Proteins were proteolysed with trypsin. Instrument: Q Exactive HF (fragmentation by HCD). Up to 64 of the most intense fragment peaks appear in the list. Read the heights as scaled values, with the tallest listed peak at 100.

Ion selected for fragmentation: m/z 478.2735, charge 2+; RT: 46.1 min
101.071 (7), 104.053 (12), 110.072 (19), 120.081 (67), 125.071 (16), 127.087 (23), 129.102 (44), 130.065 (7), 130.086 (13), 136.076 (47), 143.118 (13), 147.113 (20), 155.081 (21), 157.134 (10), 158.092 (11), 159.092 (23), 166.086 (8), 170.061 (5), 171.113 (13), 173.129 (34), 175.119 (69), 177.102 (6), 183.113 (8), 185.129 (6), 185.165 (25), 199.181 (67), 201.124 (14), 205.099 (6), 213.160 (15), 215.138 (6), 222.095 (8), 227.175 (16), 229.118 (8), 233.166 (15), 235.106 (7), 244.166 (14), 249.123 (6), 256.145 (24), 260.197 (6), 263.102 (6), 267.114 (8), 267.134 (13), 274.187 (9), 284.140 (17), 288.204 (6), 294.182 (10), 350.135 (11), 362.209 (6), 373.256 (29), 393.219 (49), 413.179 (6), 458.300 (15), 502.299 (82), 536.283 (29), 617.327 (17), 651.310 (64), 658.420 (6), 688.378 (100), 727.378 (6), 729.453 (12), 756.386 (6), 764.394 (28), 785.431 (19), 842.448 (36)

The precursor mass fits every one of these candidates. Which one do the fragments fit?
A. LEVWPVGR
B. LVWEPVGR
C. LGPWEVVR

C. Matched b and y ions: 2 for A, 3 for B and 9 for C.

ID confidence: confident, 99%
Labelled peaks: a2 at 143.12; y1-NH3 at 158.09; Imm-W at 159.09; b2 at 171.11; y1 at 175.12; y2 at 274.19; y3 at 373.26; y6++ at 393.22; int PWE at 413.18; y4 at 502.30; y5 at 688.38; y6 at 785.43; y7 at 842.45